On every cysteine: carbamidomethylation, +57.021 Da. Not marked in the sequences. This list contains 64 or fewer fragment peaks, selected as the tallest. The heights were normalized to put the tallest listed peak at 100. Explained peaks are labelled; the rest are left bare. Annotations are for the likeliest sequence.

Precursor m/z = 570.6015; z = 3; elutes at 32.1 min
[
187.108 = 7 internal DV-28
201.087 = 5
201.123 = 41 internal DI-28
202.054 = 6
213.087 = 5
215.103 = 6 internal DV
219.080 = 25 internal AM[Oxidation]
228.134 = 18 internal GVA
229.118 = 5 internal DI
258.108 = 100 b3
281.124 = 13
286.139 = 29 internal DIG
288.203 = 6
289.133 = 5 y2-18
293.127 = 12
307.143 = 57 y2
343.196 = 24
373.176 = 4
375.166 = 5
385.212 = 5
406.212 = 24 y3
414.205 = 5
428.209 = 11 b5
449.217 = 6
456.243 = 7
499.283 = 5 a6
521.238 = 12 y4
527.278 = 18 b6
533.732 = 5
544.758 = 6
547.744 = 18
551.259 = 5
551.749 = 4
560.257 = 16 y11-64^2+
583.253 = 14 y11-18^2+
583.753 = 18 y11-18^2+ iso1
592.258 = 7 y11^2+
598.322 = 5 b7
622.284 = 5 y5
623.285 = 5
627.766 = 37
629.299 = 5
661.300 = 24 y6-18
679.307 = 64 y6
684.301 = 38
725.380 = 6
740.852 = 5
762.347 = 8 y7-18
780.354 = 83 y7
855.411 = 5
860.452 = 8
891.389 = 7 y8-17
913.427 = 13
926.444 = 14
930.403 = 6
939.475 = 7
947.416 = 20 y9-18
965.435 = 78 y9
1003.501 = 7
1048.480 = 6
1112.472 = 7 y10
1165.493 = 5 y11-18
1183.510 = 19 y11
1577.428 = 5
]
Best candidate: AADIGVAM[Oxidation]GQTGTDVCK
Certainty: confident, 99%
Other contenders: -
Modified residues: oxidation on M8
Elemental formula: C68H116N20O27S2
Explained intensity: 71%
Backbone bonds with an ion: 11 of 16
Stretches of unproven order: A1-D3, I4-G5, G9-Q10, C16-K17

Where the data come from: Source species: Homo sapiens. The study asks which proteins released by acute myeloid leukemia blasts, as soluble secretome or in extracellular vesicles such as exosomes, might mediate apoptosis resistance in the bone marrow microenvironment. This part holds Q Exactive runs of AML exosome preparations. Recorded for this sample: material: exosomes (extracellular vesicles) from AML blasts; clinical group: acute myeloid leukemia; method: LC-MS/MS, Q Exactive. Digest: trypsin. The experiment used HCD for fragmentation.